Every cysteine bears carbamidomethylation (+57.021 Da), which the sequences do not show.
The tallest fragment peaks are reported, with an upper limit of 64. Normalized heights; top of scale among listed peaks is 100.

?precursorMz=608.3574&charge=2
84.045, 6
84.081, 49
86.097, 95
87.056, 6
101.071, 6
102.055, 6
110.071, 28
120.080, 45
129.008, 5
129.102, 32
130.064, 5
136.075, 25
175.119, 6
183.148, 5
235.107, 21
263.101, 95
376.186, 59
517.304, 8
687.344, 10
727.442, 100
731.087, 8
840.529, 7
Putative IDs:
* DFLIPIGK[+114.0429]AK: 90%
Modifications: a diglycine remnant of ubiquitin on K8 | Molecular formula: C57H94N14O15 | Monoisotopic mass: 1214.7023 Da | Error: -1.7 ppm | Explained intensity: 81% | Cleavages seen: 4 of 9 | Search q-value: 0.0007 | Neutral mass: 1214.700 Da | Stretches of unproven order: D1-F2, P5-I6, G7-K10
Peak identities:
84.045, 6 [unknown]
84.081, 49 [imm K-NH3]
86.097, 95 [imm L/I]
87.056, 6 [unknown]
101.071, 6 [unknown]
102.055, 6 [unknown]
110.071, 28 [unknown]
120.080, 45 [imm F]
129.008, 5 [unknown]
129.102, 32 [y(1)-H2O]
130.064, 5 [unknown]
136.075, 25 [unknown]
175.119, 6 [unknown]
183.148, 5 [unknown]
235.107, 21 [a(2)]
263.101, 95 [b(2)]
376.186, 59 [b(3)]
517.304, 8 [y(4)]
687.344, 10 [unknown]
727.442, 100 [y(6)]
731.087, 8 [unknown]
840.529, 7 [y(7)]

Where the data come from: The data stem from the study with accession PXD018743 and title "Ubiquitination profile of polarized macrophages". The sample under study is from Mus musculus. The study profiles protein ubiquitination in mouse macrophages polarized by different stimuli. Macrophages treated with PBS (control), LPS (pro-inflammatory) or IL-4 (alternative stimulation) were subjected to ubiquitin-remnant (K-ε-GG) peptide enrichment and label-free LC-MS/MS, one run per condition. Proteolysis: trypsin. The instrument was Q Exactive, and the fragmentation method was HCD.